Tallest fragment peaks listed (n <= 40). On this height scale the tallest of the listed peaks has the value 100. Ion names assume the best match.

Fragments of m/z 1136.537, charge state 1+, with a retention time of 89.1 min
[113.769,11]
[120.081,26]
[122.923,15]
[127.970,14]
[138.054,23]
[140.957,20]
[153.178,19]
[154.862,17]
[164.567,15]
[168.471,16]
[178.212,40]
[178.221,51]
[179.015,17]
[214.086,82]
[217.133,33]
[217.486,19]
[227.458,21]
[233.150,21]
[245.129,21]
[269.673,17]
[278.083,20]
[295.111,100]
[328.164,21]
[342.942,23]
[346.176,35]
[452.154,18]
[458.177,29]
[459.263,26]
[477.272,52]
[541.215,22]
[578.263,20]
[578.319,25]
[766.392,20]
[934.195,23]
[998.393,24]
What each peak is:
233.150  y2
477.272  y4
578.319  y5
295.111  b2
458.177  b3
459.263  y4-H2O
541.215  b4-H2O
328.164  internal TPF-H2O
346.176  internal TPF
120.081  F immonium
Suggested sequence: FM[Oxidation]YTTPFTL
Confidence: confident
Monoisotopic mass: 1135.5260 Da; Bond coverage: 5 of 8; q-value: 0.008

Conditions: Sample species: Homo sapiens. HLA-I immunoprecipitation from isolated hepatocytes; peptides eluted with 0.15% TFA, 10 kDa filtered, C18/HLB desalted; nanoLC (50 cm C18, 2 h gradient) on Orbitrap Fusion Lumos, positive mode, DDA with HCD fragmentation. Recorded for this sample: extract: HLA-I bound peptides (immunoprecipitation). The peptides were not produced by a protease digestion step. MS instrument: Orbitrap Fusion Lumos | fragmentation: HCD.